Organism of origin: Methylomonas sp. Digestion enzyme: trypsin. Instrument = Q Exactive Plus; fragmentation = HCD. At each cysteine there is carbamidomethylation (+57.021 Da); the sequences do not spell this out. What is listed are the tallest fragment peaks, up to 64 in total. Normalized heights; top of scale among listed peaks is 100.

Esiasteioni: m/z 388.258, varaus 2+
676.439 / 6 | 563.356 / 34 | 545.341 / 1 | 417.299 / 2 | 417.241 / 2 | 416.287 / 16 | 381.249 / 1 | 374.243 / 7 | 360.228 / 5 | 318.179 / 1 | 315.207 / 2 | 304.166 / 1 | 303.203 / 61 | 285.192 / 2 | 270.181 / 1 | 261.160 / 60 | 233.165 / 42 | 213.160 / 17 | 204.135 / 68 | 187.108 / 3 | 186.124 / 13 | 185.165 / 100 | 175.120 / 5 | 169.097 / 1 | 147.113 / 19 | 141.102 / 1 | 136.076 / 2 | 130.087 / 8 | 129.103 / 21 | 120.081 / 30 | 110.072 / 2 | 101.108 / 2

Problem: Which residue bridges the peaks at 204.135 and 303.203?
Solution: The separation is 99.068, consistent with valine (V) at residue mass 99.068.

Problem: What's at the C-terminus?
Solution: That is lysine (K).

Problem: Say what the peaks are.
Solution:
mz,ion
147.11,y1 +K
204.14,y2 +G
303.20,y3 +V
416.29,y4 +L
563.36,y5 +F
676.44,y6 +I
213.16,b2 +VI
360.23,b3 +F
129.10,y1-H2O
130.09,y1-NH3
186.12,y2-H2O
187.11,y2-NH3
285.19,y3-H2O
185.17,a2
233.17,int. IF-CO
261.16,int. IF
270.18,int. LVG
374.24,int. IFL
101.11,imm K
120.08,imm F

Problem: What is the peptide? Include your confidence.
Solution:
* VIFLVGK (confident, 99%)

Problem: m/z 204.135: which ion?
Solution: For m/z 204.135, the assignment is y2: the last 2 residues (GK), charge 1+.

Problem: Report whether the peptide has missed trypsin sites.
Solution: No, none.